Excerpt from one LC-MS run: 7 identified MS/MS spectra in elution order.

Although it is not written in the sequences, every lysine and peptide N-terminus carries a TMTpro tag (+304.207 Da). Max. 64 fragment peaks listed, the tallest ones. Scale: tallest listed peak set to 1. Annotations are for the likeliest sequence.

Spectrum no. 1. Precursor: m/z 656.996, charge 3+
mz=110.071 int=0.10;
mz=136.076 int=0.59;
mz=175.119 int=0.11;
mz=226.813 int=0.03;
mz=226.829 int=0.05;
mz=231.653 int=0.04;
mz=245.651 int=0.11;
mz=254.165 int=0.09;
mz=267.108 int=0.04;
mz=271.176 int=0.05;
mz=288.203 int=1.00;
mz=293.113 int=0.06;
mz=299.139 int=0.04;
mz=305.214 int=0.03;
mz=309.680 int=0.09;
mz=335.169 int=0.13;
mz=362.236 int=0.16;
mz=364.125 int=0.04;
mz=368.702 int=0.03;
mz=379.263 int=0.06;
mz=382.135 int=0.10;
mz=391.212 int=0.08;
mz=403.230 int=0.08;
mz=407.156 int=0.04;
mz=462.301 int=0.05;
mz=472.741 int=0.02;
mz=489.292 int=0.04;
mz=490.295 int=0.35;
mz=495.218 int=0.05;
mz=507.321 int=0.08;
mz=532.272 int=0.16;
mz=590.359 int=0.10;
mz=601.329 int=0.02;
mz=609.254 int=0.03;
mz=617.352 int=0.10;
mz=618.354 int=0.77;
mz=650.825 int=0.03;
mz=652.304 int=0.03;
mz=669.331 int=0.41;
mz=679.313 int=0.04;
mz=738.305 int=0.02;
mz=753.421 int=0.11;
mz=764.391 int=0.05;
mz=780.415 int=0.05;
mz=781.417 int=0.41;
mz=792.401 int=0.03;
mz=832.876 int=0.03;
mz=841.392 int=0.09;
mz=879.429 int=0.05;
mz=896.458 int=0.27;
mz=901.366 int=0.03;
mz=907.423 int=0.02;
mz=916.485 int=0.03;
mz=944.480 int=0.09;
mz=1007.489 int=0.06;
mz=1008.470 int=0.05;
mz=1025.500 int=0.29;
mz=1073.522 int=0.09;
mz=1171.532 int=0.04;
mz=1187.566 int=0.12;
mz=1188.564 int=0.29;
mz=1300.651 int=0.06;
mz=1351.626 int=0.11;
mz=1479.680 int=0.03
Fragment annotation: 110.071 [immonium H] | 136.076 [immonium Y] | 175.119 [y1] | 267.108 [internal HE] | 271.176 [y2-NH3] | 288.203 [y2] | 293.113 [internal YE] | 305.214 [cleaved tag] | 335.169 [y5^2] | 362.236 [b1] | 364.125 [internal HED-H2O] | 382.135 [internal HED] | 403.230 [y3] | 407.156 [internal YEN] | 462.301 [a2] | 490.295 [b2] | 495.218 [internal LHED] | 532.272 [y4] | 590.359 [a3] | 601.329 [b3-NH3] | 618.354 [b3] | 652.304 [y5-NH3] | 669.331 [y5] | 753.421 [a4] | 764.391 [b4-NH3] | 781.417 [b4] | 832.876 [b11-NH3^2] | 841.392 [b11^2] | 879.429 [y7-NH3] | 896.458 [y7] | 916.485 [a5] | 944.480 [b5] | 1007.489 [y8-H2O] | 1008.470 [y8-NH3] | 1025.500 [y8] | 1073.522 [b6] | 1171.532 [y9-NH3] | 1187.566 [b7] | 1188.564 [y9] | 1300.651 [b8] | 1351.626 [y10] | 1479.680 [y11]
Top hit: GQQYYENLHEDIR
Match confidence: confident
Chemical formula: C80[13C]7H130N22[15N]2O28
Bond coverage: 12 of 12
Neutral mass: 1967.966 Da

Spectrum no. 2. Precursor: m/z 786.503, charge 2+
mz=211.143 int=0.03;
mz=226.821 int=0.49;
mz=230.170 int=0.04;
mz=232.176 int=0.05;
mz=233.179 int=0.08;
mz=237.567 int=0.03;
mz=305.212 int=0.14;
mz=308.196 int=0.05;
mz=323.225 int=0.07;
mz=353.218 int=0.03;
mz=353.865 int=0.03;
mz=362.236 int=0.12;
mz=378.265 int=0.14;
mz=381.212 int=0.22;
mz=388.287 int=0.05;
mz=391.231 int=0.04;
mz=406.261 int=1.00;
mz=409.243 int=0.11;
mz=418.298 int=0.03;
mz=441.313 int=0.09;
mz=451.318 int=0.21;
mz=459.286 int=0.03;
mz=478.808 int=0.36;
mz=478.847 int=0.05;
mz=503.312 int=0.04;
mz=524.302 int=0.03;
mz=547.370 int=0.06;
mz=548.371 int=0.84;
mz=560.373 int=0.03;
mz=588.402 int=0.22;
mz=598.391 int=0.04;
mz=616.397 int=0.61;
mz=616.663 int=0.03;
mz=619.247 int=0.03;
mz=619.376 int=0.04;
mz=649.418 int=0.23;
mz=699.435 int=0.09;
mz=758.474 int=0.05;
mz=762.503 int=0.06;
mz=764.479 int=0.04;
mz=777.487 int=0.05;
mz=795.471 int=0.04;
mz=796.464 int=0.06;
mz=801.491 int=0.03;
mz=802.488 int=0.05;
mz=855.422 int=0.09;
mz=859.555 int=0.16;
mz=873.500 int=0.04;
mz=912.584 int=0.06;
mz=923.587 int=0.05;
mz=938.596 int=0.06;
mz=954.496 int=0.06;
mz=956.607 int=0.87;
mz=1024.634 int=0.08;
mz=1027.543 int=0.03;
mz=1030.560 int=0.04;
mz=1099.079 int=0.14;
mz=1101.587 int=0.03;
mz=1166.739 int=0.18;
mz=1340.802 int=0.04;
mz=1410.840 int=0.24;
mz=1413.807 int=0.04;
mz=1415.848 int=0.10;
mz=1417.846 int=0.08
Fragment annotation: 211.143 [internal PL] | 305.212 [cleaved tag] | 308.196 [internal PLP] | 378.265 [a1] | 406.261 [b1] | 409.243 [internal PPLT] | 451.318 [y1] | 478.808 [y6^2] | 503.312 [b2] | 548.371 [y2] | 588.402 [a3] | 598.391 [b3-H2O] | 616.397 [b3] | 619.376 [internal PLPPLT] | 649.418 [y3] | 762.503 [y4] | 859.555 [y5] | 923.587 [b6] | 938.596 [y6-H2O] | 956.607 [y6] | 1024.634 [b7] | 1166.739 [y8]
Top hit: TPLPPLTPK
Match confidence: confident
Chemical formula: C62[13C]14H128N12[15N]4O18
Bond coverage: 8 of 8
Neutral mass: 1570.991 Da

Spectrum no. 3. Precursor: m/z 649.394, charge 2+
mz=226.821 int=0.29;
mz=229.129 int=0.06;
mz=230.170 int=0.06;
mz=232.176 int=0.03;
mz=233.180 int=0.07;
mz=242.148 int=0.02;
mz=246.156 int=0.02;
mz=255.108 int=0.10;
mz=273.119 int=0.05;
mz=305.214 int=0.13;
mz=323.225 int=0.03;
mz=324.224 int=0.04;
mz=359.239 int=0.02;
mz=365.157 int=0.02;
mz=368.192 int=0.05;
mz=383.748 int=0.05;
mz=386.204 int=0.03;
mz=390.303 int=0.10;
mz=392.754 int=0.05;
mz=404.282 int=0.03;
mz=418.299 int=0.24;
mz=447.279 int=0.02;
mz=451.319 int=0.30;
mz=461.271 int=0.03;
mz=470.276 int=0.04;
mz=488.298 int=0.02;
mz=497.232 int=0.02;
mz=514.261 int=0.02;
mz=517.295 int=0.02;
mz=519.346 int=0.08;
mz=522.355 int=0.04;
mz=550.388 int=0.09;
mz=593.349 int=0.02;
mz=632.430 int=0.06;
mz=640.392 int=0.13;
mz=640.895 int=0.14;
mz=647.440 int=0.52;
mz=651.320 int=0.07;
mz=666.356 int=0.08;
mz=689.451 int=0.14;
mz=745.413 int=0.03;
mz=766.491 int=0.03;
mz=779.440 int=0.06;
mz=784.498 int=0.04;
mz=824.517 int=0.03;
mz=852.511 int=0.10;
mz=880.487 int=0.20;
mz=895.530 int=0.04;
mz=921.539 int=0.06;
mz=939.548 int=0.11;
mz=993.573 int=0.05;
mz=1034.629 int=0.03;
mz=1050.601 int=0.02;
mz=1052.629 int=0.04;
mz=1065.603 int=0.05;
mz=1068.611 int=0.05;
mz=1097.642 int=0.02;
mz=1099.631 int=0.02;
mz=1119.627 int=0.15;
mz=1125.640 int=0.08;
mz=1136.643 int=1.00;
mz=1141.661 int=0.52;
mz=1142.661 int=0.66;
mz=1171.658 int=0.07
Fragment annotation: 229.129 [y2-NH3] | 246.156 [y2] | 305.214 [cleaved tag] | 359.239 [y3] | 390.303 [a1] | 418.299 [b1] | 519.346 [b2] | 632.430 [b3] | 640.392 [precursor-H2O^2] | 640.895 [precursor-H2O^2 13C] | 666.356 [y6] | 689.451 [b4] | 779.440 [y7] | 824.517 [a5] | 852.511 [b5] | 880.487 [y8] | 921.539 [b6-H2O] | 939.548 [b6] | 1034.629 [b7-H2O] | 1052.629 [b7]
Top hit: ITLGYSLAR
Match confidence: confident
Chemical formula: C53[13C]7H101N13[15N]2O16
Bond coverage: 7 of 8
Neutral mass: 1296.773 Da

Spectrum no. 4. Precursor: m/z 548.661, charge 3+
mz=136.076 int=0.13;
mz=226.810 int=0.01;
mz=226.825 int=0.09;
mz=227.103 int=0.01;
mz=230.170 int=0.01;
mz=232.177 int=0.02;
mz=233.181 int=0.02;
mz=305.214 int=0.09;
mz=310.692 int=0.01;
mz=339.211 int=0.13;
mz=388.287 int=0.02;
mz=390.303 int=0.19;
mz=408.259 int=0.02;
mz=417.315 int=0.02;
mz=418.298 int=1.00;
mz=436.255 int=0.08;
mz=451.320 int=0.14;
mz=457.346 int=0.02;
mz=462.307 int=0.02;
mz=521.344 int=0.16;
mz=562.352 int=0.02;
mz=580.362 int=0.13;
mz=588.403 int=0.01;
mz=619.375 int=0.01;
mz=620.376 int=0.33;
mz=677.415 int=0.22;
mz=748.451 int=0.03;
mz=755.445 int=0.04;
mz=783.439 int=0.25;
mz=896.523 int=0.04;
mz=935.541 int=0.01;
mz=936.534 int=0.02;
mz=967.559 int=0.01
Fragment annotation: 136.076 [immonium Y] | 227.103 [internal PE] | 305.214 [cleaved tag] | 339.211 [y3^2] | 408.259 [a1] | 436.255 [b1] | 451.320 [y1] | 521.344 [a2] | 562.352 [y2-H2O] | 580.362 [y2] | 620.376 [b3] | 677.415 [y3] | 748.451 [y4] | 755.445 [a4] | 783.439 [b4] | 896.523 [b5] | 967.559 [b6]
Top hit: MIAYLAPEK
Match confidence: confident
Chemical formula: C64[13C]14H128N12[15N]4O19S
Bond coverage: 7 of 8
Neutral mass: 1642.961 Da

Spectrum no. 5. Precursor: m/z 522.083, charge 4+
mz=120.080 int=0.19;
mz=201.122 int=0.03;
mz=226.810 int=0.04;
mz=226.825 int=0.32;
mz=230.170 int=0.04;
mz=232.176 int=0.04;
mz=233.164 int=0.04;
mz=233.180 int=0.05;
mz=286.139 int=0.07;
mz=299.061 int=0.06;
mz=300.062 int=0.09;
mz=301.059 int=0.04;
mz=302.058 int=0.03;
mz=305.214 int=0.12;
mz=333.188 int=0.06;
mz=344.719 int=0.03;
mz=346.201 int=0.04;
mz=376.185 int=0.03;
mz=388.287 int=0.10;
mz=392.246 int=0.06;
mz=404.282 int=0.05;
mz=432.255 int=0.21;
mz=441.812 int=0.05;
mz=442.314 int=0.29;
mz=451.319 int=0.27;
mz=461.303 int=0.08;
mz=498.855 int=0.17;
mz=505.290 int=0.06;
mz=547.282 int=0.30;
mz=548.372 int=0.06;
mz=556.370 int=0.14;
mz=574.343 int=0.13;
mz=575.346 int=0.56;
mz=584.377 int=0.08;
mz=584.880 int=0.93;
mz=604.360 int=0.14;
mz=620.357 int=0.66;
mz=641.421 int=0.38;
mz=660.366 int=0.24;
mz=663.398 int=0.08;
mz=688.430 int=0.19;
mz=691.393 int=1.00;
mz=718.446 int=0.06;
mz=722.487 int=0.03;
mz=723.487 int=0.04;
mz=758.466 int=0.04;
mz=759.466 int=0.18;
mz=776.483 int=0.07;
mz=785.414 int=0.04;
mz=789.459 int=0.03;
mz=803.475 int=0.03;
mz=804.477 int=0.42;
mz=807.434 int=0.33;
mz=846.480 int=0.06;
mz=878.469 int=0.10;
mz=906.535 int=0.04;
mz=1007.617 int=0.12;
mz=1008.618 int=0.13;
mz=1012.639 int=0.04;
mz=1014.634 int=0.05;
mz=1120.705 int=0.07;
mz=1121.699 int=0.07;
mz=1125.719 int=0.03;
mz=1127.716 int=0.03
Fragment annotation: 286.139 [internal IGD] | 305.214 [cleaved tag] | 392.246 [b1] | 442.314 [y2^2] | 451.319 [y1] | 498.855 [y3^2] | 556.370 [y4^2] | 584.880 [y5^2] | 620.357 [b3] | 641.421 [y6^2] | 663.398 [a4] | 691.393 [b4] | 776.483 [a5] | 804.477 [b5]
Top hit: SLDAIIGDIKK
Match confidence: confident
Chemical formula: C76[13C]21H168N16[15N]6O26
Bond coverage: 9 of 10
Neutral mass: 2084.303 Da
Probably co-isolated: VGNLAFLDVTGR, charge 3, m/z 522.64; its peaks: 333.188 [y3] | 432.255 [y4] | 461.303 [b2] | 547.282 [y5] | 575.346 [b3] | 660.366 [y6] | 688.430 [b4] | 759.466 [b5] | 807.434 [y7] | 878.469 [y8] | 906.535 [b6]

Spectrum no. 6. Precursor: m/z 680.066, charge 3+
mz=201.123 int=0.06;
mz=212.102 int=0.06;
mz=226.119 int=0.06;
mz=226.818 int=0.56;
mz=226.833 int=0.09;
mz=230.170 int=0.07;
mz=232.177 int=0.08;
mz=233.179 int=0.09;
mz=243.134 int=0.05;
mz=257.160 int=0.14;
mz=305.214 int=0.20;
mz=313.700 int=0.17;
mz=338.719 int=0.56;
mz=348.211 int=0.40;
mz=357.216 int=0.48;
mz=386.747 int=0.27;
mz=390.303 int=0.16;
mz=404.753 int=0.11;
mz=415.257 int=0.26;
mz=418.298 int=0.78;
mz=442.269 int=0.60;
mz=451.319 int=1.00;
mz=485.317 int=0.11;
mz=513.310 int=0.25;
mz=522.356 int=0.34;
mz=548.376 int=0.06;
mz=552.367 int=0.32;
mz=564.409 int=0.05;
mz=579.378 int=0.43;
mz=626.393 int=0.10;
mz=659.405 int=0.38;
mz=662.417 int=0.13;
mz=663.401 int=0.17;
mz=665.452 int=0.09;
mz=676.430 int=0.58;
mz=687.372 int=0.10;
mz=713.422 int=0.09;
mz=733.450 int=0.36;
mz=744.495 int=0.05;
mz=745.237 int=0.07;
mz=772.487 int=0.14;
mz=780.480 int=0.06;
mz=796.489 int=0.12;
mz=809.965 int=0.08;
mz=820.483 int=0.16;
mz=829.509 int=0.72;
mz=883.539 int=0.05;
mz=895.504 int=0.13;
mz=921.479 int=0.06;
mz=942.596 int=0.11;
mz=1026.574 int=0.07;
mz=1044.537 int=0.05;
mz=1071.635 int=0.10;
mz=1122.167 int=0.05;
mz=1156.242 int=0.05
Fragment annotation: 257.160 [b2^2] | 305.214 [cleaved tag] | 313.700 [b3^2] | 348.211 [b4-H2O^2] | 357.216 [b4^2] | 404.753 [b5-H2O^2] | 442.269 [b6^2] | 451.319 [y1] | 485.317 [a2] | 513.310 [b2] | 552.367 [y2] | 626.393 [b3] | 665.452 [y3] | 687.372 [b10^2] | 713.422 [b4] | 780.480 [y4] | 883.539 [b6] | 895.504 [y5]
Top hit: AHLSIGLFDDLTK
Match confidence: confident
Chemical formula: C81[13C]14H154N18[15N]4O26
Bond coverage: 9 of 12
Neutral mass: 2037.176 Da

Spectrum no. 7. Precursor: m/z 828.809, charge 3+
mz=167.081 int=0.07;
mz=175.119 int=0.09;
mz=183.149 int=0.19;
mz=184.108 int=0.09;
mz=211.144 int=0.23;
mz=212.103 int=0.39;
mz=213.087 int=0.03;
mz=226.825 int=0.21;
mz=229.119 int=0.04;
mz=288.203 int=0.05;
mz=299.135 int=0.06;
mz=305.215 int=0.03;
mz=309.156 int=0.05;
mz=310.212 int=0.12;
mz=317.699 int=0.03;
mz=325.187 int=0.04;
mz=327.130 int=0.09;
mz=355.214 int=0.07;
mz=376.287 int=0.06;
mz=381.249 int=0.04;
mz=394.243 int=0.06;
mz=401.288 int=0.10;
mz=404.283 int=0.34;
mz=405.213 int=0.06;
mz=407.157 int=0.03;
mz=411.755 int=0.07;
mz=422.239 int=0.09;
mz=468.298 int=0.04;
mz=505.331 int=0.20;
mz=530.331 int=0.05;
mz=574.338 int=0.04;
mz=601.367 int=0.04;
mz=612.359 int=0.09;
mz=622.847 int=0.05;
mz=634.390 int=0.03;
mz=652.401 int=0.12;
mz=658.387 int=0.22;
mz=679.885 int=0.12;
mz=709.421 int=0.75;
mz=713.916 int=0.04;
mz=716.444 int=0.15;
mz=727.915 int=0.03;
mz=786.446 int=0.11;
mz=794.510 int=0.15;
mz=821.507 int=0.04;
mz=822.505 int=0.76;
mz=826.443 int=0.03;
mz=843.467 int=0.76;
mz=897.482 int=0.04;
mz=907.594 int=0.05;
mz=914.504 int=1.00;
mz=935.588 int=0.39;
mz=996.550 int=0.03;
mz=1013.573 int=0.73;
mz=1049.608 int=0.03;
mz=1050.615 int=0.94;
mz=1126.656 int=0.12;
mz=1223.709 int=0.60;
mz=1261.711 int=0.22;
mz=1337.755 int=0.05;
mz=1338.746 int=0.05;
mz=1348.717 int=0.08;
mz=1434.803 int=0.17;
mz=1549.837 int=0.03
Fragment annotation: 175.119 [y1] | 183.149 [internal PL-CO] | 184.108 [internal PN-CO] | 211.144 [internal PL] | 212.103 [internal PN] | 213.087 [internal DP] | 229.119 [internal ID] | 288.203 [y2] | 305.215 [cleaved tag] | 309.156 [internal PNP] | 310.212 [internal PLV] | 325.187 [internal NPL] | 327.130 [internal DPN] | 376.287 [a1] | 381.249 [internal PLVA] | 401.288 [y3] | 404.283 [b1] | 422.239 [y8^2] | 505.331 [b2] | 530.331 [y4] | 601.367 [y5] | 612.359 [y12^2] | 634.390 [b3-H2O] | 652.401 [b3] | 658.387 [y6] | 709.421 [b4] | 786.446 [y7] | 794.510 [a5] | 822.505 [b5] | 826.443 [y8-NH3] | 843.467 [y8] | 897.482 [y9-NH3] | 907.594 [a6] | 914.504 [y9] | 935.588 [b6] | 996.550 [y10-NH3] | 1013.573 [y10] | 1050.615 [b7] | 1126.656 [y11] | 1223.709 [y12] | 1261.711 [b9] | 1337.755 [y13] | 1434.803 [y14] | 1549.837 [y15]
Top hit: VTFGLIDPNPLVAGQGAEILR
Match confidence: confident
Chemical formula: C107[13C]7H187N27[15N]2O32
Bond coverage: 20 of 20
Neutral mass: 2483.405 Da

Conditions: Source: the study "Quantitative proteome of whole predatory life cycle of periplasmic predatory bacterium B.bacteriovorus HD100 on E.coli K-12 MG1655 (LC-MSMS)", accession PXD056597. The sample analysed here came from Bdellovibrio bacteriovorus HD100. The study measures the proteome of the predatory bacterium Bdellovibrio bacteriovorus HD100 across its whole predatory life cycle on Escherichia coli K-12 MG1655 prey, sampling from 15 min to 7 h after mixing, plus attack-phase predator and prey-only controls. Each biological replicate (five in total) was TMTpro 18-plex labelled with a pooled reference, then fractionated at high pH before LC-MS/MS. Conditions of this sample: strain: HD100 and K-12 MG1655; material: cell pellet; genotype: wild type; medium: Ca/HEPES buffer. The proteins underwent trypsin digestion. The instrument in this experiment was Orbitrap Fusion Lumos.